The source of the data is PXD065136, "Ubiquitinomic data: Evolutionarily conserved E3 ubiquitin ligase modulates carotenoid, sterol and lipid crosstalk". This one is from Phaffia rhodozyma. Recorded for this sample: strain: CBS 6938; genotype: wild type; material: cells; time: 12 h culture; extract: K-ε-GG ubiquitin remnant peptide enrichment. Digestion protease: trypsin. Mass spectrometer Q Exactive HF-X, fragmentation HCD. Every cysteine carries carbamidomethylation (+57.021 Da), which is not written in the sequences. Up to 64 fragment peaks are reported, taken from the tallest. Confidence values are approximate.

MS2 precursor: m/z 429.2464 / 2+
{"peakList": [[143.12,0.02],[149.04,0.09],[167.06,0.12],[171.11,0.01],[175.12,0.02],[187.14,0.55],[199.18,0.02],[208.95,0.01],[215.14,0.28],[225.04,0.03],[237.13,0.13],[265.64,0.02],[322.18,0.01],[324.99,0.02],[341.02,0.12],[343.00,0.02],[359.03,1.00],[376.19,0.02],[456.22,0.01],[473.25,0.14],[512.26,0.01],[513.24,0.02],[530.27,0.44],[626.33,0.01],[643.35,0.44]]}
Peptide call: TLIGPGGSR
Probability correct: 99%
Mods: none
Elemental formula: C36H64N12O12
Bonds covered: 5 of 8
Protein match: Vigilin (A0A0F7SKU2)
Protein's organism: Phaffia rhodozyma
Order taken from the database: T1-L2, G6-S8
What each peak is:
143.12  internal IG-CO
171.11  internal IG
175.12  y1
187.14  a2
215.14  b2
237.13  y5²⁺
265.64  y6²⁺
322.18  y7²⁺
376.19  y4
456.22  y5-NH3
473.25  y5
512.26  y6-H2O
513.24  y6-NH3
530.27  y6
626.33  y7-NH3
643.35  y7